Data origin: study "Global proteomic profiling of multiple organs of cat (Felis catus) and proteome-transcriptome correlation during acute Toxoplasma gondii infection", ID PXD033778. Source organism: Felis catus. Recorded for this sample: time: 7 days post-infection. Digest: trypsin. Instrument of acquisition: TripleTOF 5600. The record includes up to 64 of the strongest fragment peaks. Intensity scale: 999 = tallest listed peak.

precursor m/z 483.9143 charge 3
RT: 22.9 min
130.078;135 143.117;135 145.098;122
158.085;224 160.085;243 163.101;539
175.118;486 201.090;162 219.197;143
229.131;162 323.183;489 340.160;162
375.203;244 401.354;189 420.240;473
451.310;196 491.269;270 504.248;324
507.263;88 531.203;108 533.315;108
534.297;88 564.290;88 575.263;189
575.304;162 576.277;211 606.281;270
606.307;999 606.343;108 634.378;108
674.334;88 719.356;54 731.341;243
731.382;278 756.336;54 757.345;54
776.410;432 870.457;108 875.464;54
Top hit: [+304.2054]-DADIGVAEAER
Confidence: almost certain
Mods: an iTRAQ 8-plex tag on the N-terminus | Formula: C53[13C]7H100N17[15N]O23 | Theoretical neutral mass: 1448.7414 Da | Error: -14.0 ppm | Explained intensity: 42% | Bonds covered: 9 of 10 | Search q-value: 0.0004 | Protein: Flotillin (FLOT2, A0ABI8AMH0) | Protein positions: 178-188 | Organism: Felis catus | Observed mass: 1448.721 Da | Order not shown by the fragments: A9-E10
Annotated peaks:
y1 175.118
y3 375.203
y4 504.248
y6 674.334
y7 731.382
b1 420.240
b2 491.269
b3 606.307
b5 776.410
b6 875.464